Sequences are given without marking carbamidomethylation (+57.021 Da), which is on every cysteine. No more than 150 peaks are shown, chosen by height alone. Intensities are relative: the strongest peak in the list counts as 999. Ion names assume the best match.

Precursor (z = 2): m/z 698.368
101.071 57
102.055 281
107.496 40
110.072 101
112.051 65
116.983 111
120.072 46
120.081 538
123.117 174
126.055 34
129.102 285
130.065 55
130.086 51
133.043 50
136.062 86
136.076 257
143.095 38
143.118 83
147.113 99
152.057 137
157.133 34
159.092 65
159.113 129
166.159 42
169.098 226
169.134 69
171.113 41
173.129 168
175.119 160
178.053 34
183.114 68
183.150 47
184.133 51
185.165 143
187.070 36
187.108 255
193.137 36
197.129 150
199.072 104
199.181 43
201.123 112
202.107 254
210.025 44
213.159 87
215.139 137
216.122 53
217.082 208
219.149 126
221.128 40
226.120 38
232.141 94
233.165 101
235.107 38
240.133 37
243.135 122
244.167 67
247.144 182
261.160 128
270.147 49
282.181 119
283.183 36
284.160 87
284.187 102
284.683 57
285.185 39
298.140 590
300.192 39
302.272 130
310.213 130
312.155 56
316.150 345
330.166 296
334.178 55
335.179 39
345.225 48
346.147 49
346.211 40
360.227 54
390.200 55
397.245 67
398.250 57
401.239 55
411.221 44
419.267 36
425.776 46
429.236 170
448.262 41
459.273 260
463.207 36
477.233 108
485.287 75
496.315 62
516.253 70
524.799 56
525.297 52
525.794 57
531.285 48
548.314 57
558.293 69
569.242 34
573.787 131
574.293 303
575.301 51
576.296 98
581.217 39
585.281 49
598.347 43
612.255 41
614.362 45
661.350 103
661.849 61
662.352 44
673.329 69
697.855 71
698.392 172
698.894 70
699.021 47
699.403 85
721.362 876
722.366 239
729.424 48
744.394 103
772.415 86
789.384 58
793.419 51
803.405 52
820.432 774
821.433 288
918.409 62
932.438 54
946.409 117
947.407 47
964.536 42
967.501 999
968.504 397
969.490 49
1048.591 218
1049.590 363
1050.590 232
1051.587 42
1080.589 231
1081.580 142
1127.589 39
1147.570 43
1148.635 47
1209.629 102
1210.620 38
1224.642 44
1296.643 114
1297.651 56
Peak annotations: 175.119 y1, 232.141 y2, 345.225 y3, 459.273 y4, 574.293 y5, 721.362 y6, 820.432 y7, 967.501 y8, 1080.589 y9, 1209.629 y10, 187.108 b2, 316.150 b3, 429.236 b4, 576.296 b5, 803.405 y7-NH3, 169.098 b2-H2O, 298.140 b3-H2O, 411.221 b4-H2O, 558.293 b5-H2O, 1147.570 b10-NH3, 159.113 a2, 401.239 a4, 143.118 internal LG-CO, 171.113 internal LG, 199.072 internal SE-H2O, 215.139 internal EL-CO, 217.082 internal SE, 219.149 internal FV-CO, 233.165 internal LF-CO, 243.135 internal EL, 247.144 internal FV, 261.160 internal LF, 312.155 internal SEL-H2O, 330.166 internal SEL, 360.227 internal LFV, 390.200 internal ELF, 477.233 internal SELF, 102.055 imm. E, 120.081 imm. F, 575.301 y5 iso1, 722.366 y6 iso1, 821.433 y7 iso1, 968.504 y8 iso1
Candidate sequences:
#1 VSELFVFDNLGR | firm
PTMs: none
Theoretical neutral mass: 1394.7194 Da
Explained intensity: 53%
Cleavages seen: 10 of 11
Protein match: PBipA, plastid GTPase BipA/TypA (PBipA, D7FV09)
Protein positions: 298-309
Taxon: Ectocarpus siliculosus
Stretches of unproven order: V1-S2

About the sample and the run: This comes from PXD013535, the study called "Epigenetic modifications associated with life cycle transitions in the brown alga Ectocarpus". Source species: Ectocarpus siliculosus. Experimental condition: strain: Ec32; material: histones from isolated nuclei; extract: acid-extracted histones, SDS-PAGE gel band, protease digest. Protein cleavage by trypsin. Acquisition: HCD on Q Exactive HF-X.